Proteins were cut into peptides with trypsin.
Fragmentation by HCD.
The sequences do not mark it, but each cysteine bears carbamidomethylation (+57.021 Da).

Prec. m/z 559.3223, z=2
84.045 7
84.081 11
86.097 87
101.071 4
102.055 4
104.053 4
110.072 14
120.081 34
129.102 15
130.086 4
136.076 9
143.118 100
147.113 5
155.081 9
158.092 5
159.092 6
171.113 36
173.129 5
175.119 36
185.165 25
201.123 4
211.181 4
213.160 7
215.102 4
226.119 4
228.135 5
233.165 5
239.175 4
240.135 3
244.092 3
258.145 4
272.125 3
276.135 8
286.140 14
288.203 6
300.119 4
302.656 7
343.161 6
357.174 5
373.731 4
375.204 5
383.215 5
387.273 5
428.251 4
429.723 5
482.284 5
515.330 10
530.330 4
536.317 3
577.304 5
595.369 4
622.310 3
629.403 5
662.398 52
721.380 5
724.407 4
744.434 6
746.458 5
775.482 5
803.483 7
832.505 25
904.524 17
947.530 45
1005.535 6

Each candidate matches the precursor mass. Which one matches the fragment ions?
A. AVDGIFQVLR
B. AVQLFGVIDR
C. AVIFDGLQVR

A, that is, AVDGIFQVLR.

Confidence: very strong, 99%
Ions assigned:
m/z 84.045: imm Q-NH3
m/z 86.097: imm L/I
m/z 101.071: imm Q
m/z 120.081: imm F
m/z 143.118: a(2)
m/z 158.092: y(1)-NH3
m/z 171.113: b(2)
m/z 175.119: y(1)
m/z 215.102: VD internal
m/z 228.135: QV internal
m/z 258.145: a(3)
m/z 272.125: VDG internal
m/z 276.135: FQ internal
m/z 286.140: b(3)
m/z 288.203: y(2)
m/z 343.161: b(4)
m/z 375.204: FQV internal
m/z 387.273: y(3)
m/z 515.330: y(4)
m/z 662.398: y(5)
m/z 775.482: y(6)
m/z 832.505: y(7)
m/z 947.530: y(8)
Likely interfering peptide: LVTGPLTFIR/2 at m/z 558.84, with b(2) 213.160, y(4) 536.317, y(6) 746.458, y(7) 803.483, y(8) 904.524